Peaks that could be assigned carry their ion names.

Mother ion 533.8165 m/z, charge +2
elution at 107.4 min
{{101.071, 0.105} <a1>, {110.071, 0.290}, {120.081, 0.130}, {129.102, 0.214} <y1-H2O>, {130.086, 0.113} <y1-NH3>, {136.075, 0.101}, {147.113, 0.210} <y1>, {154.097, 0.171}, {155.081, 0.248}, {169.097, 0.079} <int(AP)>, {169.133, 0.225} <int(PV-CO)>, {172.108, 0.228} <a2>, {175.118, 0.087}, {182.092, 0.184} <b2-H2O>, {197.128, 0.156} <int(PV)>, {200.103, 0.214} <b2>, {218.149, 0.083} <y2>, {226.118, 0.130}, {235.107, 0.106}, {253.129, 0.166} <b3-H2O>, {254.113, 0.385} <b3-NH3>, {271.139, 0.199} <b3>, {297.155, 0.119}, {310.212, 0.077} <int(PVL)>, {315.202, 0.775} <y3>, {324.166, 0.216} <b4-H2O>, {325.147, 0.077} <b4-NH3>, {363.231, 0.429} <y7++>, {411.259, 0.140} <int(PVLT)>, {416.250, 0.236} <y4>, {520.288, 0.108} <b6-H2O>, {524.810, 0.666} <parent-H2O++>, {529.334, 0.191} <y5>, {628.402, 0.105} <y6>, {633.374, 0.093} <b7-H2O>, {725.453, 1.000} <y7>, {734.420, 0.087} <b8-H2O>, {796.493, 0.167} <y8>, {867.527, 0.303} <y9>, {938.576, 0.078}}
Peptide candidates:
* QAAAPVLTPAK | 0.99
Elemental formula: C48H83N13O14 | Precursor error: +0.2 ppm | Explained intensity: 83% | Bonds covered: 9 of 10 | Protein match: Dolichyl-diphosphooligosaccharide--protein glycosyltransferase subunit KCP2 (KRTCAP2, Q8N6L1) | Location: 117-127 | Precursor neutral mass: 1065.618 Da | Order not fixed by the main ion series: Q1-A2

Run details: The sample is from Homo sapiens. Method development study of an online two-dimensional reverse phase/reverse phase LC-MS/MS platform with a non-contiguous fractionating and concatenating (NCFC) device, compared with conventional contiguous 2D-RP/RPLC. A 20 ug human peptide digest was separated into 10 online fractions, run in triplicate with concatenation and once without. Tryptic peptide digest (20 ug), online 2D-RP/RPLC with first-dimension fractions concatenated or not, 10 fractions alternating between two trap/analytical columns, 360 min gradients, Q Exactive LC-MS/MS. Sample details: fraction: 01. Ion dissociation was performed by HCD.